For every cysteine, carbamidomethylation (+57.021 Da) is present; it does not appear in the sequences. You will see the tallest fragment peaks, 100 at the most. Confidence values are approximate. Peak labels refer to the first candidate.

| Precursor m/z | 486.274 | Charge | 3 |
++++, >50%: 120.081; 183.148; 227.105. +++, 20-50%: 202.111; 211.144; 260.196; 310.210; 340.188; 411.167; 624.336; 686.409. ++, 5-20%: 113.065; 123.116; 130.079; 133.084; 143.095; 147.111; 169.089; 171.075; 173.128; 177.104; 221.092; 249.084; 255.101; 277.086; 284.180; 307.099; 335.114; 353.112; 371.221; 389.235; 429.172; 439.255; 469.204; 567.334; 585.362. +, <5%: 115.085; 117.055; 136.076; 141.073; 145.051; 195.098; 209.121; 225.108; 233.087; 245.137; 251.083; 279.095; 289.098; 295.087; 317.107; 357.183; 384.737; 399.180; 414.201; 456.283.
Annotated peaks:
* 147.111 = y1
* 260.196 = y2
* 389.235 = y3
* 585.362 = y5
* 686.409 = y6
* 211.144 = b2
* 310.210 = b3
* 439.255 = b4
* 624.336 = b6
* 284.180 = y5-H2O(2+)
* 183.148 = a2
* 340.188 = int(PEI)
* 120.081 = imm(F)
Best match: [Delta:H(2)C(2)]-ALVEQGFTVPEIK
Certainty: good, 90%
Mods: an acetaldehyde adduct on the N-terminus; Calculated monoisotopic mass: 1455.7973 Da; Intensity explained: 52%; Backbone bonds with an ion: 9 of 12; Taxon: Homo sapiens; Neutral mass: 1455.800 Da; Residues the ladder does not order: A1-L2, Q5-G6, V9-P10

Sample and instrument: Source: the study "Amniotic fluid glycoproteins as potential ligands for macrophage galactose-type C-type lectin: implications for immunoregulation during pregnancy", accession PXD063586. Sample from Homo sapiens. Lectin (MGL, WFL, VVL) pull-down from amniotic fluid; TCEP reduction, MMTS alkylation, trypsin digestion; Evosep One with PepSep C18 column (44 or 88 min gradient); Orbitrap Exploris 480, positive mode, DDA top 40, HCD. Sample conditions: material: amniotic fluid. Protease for the digest: trypsin. Note that the instrument was Orbitrap Exploris 480.